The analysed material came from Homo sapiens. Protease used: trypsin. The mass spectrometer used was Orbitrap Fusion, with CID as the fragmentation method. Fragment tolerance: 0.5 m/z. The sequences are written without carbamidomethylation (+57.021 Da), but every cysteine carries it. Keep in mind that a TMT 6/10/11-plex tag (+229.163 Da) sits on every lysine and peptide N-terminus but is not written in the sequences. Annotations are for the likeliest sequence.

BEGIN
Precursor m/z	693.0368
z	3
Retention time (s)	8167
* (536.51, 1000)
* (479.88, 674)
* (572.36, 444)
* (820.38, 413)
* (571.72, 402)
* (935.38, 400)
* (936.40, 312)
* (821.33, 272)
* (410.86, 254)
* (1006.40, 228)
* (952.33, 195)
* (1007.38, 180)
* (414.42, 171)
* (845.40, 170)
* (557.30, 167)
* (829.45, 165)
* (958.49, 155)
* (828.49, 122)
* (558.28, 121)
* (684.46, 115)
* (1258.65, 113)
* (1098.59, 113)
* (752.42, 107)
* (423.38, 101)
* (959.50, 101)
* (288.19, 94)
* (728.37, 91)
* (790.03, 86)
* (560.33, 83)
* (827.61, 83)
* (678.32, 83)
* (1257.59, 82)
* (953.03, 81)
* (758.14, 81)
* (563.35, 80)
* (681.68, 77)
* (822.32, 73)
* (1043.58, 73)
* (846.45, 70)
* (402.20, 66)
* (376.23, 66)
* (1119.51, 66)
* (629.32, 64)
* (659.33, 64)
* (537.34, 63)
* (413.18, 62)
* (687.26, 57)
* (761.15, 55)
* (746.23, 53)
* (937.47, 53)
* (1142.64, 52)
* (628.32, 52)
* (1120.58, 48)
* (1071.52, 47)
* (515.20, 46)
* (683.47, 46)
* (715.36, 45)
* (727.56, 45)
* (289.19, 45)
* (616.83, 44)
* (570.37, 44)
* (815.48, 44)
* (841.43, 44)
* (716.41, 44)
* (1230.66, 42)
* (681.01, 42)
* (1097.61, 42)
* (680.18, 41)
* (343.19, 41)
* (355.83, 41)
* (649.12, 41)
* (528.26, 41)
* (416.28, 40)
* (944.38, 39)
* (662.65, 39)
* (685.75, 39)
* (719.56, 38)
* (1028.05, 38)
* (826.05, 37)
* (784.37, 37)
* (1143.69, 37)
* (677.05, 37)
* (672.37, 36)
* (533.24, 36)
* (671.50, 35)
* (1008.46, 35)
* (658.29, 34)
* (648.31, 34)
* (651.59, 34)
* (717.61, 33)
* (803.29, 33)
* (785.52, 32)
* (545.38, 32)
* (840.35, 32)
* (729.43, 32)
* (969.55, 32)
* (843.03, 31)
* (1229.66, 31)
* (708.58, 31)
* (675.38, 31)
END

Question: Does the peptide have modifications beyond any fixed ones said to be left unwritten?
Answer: Negative.

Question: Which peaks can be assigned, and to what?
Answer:
y_2+ 288.19
y_6++ 410.86
y_3+ 416.28
b_6++ 423.38
b_7++ 479.88
b_8++ 536.51
y_9++ 560.33
b_9++ 571.72
y_10++ 616.83
b_10++ 629.32
b_4+ 659.33
b_11++ 678.32
b_5-H2O+ 728.37
b_5-H2O+ isotope 729.43
b_12++ 758.14
y_6+ 820.38
y_6+ isotope 821.33
b_6+ 845.40
b_6+ isotope 846.45
y_7+ 935.38
b_15++ 952.33
b_7+ 958.49
b_7+ isotope 959.50
y_8+ 1006.40
y_8+ isotope 1007.38
b_8+ 1071.52
y_9+ 1119.51
y_9+ isotope 1120.58
b_9+ 1142.64
b_9+ isotope 1143.69
b_10+ 1257.59

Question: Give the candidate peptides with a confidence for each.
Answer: EQATSVLLADPCFQLR, 0.99